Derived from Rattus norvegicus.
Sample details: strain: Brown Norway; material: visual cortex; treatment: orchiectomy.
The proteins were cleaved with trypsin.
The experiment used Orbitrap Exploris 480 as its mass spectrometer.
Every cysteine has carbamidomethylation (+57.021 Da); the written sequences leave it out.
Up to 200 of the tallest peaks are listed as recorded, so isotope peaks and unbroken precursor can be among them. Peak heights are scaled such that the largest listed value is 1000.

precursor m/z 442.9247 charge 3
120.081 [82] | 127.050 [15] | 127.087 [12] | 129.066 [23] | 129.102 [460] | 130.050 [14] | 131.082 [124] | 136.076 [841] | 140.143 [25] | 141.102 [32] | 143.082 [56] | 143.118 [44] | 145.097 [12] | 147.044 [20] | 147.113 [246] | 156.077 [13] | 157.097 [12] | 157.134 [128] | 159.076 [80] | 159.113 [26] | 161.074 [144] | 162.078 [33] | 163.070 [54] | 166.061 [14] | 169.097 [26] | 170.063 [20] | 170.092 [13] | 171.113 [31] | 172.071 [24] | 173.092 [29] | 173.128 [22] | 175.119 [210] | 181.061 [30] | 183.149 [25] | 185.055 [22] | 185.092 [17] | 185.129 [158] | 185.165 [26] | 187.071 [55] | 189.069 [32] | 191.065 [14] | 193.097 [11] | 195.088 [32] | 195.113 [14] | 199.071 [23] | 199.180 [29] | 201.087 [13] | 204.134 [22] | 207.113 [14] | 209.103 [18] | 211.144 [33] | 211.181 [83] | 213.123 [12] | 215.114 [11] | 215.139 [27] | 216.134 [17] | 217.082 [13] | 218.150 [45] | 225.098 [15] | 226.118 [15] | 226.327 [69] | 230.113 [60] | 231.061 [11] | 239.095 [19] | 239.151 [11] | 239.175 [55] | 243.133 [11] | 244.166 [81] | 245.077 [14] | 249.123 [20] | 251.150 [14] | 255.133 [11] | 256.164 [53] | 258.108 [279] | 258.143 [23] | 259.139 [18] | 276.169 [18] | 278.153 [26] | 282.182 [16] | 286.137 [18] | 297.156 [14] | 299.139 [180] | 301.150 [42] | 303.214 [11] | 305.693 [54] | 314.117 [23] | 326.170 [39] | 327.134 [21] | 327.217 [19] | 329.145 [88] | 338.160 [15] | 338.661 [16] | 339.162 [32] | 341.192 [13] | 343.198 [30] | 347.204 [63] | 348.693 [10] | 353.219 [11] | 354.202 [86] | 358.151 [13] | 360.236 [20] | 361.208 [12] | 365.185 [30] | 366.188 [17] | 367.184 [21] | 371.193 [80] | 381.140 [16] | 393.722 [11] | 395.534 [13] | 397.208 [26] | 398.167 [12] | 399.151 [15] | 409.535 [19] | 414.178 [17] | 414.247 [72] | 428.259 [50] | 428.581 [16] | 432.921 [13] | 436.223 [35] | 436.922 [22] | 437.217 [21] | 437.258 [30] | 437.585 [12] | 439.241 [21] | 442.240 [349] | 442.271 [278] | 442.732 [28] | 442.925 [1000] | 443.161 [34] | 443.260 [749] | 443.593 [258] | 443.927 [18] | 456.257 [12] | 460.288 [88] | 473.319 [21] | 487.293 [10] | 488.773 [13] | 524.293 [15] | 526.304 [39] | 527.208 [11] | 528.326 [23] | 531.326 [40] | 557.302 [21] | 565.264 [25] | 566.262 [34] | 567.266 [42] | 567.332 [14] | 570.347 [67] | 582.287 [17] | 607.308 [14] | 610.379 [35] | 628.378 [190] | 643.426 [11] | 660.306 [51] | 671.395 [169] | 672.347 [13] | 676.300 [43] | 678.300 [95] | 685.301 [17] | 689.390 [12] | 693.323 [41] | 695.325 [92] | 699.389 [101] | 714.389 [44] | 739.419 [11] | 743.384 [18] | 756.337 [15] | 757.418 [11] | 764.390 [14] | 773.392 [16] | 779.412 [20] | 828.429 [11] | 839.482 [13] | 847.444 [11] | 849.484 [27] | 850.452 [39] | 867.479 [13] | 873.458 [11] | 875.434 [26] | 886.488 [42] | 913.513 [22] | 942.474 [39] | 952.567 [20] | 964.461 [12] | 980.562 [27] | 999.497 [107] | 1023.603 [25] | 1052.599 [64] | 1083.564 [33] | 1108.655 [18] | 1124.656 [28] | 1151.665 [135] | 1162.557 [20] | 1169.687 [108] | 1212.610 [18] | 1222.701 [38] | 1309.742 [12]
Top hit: SAVRREPALATR, 0.99
Chemical formula: C55H99N21O17 | Theoretical neutral mass: 1325.7528 Da | Precursor mass error: -0.4 ppm | Matched intensity: 35% | Backbone bonds with an ion: 10 of 11 | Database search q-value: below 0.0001 | From protein: Microtubule-associated protein 1S (Map1s, P0C5W1) | Residues: 487-498 | Neutral mass: 1325.752 Da | Residues whose order the peaks leave open: S1-A2
Peaks accounted for: 131.08 a2+ | 159.08 b2+ | 175.12 y1+ | 256.16 internal ALA | 258.14 b3+ | 259.14 y2-NH3+ | 276.17 y2+ | 282.18 internal PAL | 341.19 b6-H2O++ | 347.20 y3+ | 353.22 internal PALA | 414.25 b4+ | 436.92 parent-H2O+++ | 437.26 parent-H2O+++ 13C | 442.93 parent+++ | 443.26 parent+++ 13C | 443.59 parent+++ 13C2 | 443.93 parent+++ 13C3 | 460.29 y4+ | 526.30 b10++ | 531.33 y5+ | 570.35 b5+ | 628.38 y6+ | 671.40 a6+ | 699.39 b6+ | 757.42 y7+ | 779.41 b7-NH3+ | 839.48 a8+ | 850.45 b8-NH3+ | 867.48 b8+ | 913.51 y8+ | 952.57 a9+ | 980.56 b9+ | 1052.60 y9-NH3+ | 1151.67 y10-NH3+ | 1222.70 y11-NH3+
Probable co-eluting peptide: YYGGGNEGGRAPK, 3+, precursor 442.55. Ions: 147.11 y1+ | 244.17 y2+ | 327.13 b2+ | 528.33 y5+ | 714.39 y7+ | 828.43 y8+ | 942.47 y10+ | 999.50 y11+ | 1162.56 y12+